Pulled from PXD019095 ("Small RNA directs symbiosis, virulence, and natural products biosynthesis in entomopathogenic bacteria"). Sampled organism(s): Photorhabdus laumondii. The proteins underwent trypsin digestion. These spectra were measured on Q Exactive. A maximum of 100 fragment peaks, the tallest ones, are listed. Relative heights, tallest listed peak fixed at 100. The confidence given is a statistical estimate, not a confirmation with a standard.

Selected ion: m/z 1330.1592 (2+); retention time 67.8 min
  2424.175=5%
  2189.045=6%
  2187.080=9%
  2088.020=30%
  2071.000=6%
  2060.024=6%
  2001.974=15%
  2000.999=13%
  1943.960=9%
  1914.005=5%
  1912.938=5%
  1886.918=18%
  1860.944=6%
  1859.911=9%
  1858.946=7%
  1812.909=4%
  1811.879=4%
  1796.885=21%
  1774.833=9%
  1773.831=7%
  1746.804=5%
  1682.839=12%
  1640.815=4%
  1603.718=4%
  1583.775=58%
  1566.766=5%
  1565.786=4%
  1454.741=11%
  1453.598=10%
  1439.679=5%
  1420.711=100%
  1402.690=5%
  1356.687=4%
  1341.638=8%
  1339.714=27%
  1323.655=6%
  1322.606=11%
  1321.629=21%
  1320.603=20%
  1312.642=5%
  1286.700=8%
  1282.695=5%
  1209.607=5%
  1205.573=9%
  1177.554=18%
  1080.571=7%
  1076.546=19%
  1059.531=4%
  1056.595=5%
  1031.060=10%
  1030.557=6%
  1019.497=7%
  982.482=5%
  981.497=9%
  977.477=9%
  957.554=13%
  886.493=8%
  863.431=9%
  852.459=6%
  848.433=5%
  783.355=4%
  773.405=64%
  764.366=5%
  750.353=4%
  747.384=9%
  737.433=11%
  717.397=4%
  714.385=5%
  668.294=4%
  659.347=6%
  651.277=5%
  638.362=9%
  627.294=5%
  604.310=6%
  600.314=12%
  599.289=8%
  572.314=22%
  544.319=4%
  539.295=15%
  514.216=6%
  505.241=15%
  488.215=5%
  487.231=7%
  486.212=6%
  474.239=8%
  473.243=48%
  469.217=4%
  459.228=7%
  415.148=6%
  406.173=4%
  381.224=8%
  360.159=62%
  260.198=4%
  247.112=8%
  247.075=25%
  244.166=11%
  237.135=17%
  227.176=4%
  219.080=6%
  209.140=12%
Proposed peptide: DMILVSGFNVYPNEVEDVVSAHPK, probability 0.99
Elemental formula: C119H183N29O38S
Intensity explained: 48%
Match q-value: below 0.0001
From protein: Long-chain-fatty-acid--CoA ligase (fadD, A0A6L9JQ03)
Taxon: Photorhabdus laumondii
Precursor neutral mass: 2658.304 Da
Order taken from the database: D1-M2, S20-A21, P23-K24
Peak labels:
mz,ion
1420.711,y13
360.159,b3
1583.775,y14
473.243,b4
2088.020,y19
247.075,b2
572.314,b5
1796.885,y16
1076.546,b10
539.295,y5
1682.839,y15
737.433,y7
244.166,y2
981.497,y9
638.362,y6
977.477,b9
863.431,b8
2187.080,y20
1943.960,y17
381.224,y3
474.239,NVYP internal
1080.571,y10
852.459,y8
1323.655,y12
659.347,b6
219.080,a2
2071.000,y19-NH3
1402.690,y13-H2O
1209.607,y11
227.176,IL internal
406.173,SGFN internal
544.319,a5
Further peaks fit a co-eluting peptide: HVSYLFTGNWNGPEGLIPSDDVLK, charge 2, m/z 1329.67; its peaks: b2 237.135, y2 260.198, b4 487.231, b5 600.314, b6 747.384, y7 773.405, b7 848.433, y8 886.493, b9 1019.497, y10 1056.595, b10 1205.573, y12 1282.695, y13 1339.714